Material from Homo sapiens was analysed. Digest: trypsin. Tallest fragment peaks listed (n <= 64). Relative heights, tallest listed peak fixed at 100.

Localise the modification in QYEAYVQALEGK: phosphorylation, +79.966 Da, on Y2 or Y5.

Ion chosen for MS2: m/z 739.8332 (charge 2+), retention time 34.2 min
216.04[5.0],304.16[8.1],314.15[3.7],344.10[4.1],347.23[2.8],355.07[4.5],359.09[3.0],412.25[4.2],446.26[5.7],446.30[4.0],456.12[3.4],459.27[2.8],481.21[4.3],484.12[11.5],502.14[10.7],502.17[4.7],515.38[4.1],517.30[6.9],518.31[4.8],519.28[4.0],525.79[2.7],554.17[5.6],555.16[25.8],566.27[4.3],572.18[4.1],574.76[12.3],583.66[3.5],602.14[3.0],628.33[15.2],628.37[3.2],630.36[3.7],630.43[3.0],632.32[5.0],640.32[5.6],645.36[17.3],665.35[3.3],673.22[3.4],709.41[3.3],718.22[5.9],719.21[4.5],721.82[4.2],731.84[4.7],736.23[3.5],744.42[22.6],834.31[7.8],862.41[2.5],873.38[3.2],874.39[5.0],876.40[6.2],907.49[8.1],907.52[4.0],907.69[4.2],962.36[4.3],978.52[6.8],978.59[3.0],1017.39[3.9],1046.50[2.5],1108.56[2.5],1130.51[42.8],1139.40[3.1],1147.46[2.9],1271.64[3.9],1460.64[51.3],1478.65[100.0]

Placement on Y2 fits b4 at 572.18, y8 at 907.49 and y9 at 978.52; placement on Y5 does not. The modified site is Y2, giving QY[+79.9663]EAYVQALEGK.

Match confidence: 0.99
Marked peaks: 344.10 a2; 355.07 b2-NH3; 446.26 y4; 484.12 b3-NH3; 517.30 y5; 554.17 b4-H2O; 555.16 b4-NH3; 572.18 b4; 628.33 y6-NH3; 645.36 y6; 718.22 b5-NH3; 744.42 y7; 834.31 b6; 907.49 y8; 962.36 b7; 978.52 y9; 1478.65 parent